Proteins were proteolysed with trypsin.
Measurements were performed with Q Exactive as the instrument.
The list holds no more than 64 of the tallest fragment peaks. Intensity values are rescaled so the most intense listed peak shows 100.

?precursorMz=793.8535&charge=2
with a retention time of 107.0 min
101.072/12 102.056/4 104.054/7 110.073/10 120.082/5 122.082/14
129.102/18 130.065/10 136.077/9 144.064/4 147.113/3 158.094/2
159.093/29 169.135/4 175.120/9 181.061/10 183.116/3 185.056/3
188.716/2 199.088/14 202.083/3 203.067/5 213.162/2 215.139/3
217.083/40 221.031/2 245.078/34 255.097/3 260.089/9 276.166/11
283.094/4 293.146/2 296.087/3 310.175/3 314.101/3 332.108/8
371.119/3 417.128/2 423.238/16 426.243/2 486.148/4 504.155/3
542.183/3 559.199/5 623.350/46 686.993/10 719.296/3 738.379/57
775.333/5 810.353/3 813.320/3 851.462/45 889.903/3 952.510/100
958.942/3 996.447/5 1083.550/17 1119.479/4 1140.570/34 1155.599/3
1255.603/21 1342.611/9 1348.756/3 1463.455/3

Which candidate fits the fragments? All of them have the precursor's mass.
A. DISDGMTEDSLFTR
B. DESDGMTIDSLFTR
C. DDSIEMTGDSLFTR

B
The matched b and y ions number 5 for A, 15 for B and 5 for C.

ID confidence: 0.99
Annotation: {"imm E": 102.056, "imm M": 104.054, "imm F": 120.082, "y1-NH3": 158.094, "y1": 175.120, "internal SD-H2O": 185.056, "internal SD": 203.067, "internal TI": 215.139, "a2": 217.083, "b2": 245.078, "internal SDG": 260.089, "y2": 276.166, "b3-H2O": 314.101, "b3": 332.108, "y3": 423.238, "y7++": 426.243, "b5-H2O": 486.148, "b5": 504.155, "y5": 623.350, "y6": 738.379, "y7": 851.462, "y8": 952.510, "y9": 1083.550, "y10": 1140.570, "y11": 1255.603, "y12": 1342.611}